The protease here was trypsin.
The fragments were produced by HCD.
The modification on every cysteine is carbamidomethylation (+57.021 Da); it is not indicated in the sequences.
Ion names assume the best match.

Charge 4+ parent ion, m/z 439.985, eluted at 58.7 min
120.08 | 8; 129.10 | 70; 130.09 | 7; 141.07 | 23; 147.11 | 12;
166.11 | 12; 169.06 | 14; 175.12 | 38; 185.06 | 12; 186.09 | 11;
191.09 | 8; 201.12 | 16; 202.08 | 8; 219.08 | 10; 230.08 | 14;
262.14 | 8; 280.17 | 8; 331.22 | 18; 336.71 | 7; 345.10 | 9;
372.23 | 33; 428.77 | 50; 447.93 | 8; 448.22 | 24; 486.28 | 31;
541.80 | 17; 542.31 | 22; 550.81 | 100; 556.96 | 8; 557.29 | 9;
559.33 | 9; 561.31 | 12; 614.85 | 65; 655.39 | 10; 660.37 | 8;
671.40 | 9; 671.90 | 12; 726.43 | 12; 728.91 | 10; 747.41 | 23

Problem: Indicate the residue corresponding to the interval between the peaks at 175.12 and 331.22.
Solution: For a gap of 156.10, the match is arginine (R), with residue mass 156.10.

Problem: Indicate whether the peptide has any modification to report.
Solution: Yes. Reportable: deamidation on N8.

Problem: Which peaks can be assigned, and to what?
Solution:
y1 175.12
y2 331.22
y2^2 166.11
y4 559.33
y4^2 280.17
y5^2 336.71
y6^2 372.23
y7^2 428.77
y8^2 486.28
y9^2 550.81
y10^2 614.85
y11^2 671.40
y11^3 447.93
y12^2 728.91
b2 186.09
y4-NH3 542.31
y5-NH3 655.39
y6-NH3 726.43
y9-H2O^2 541.80
b2-NH3 169.06
internal-ND-CO 202.08
internal-ND 230.08
internal-NDD 345.10
y11^2+i 671.90

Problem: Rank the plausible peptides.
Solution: ANDDLKEN(+0.98)IAIVERR (prob. 0.99)

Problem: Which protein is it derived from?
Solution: Myosin-6 (MYH6, P13533), residues 1665 to 1679; it is shared, with other genes numbering 1.

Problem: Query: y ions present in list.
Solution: y1, y2, y4, y5, y6, y7, y8, y9, y10, y11 and y12.

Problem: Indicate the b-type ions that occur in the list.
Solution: b2.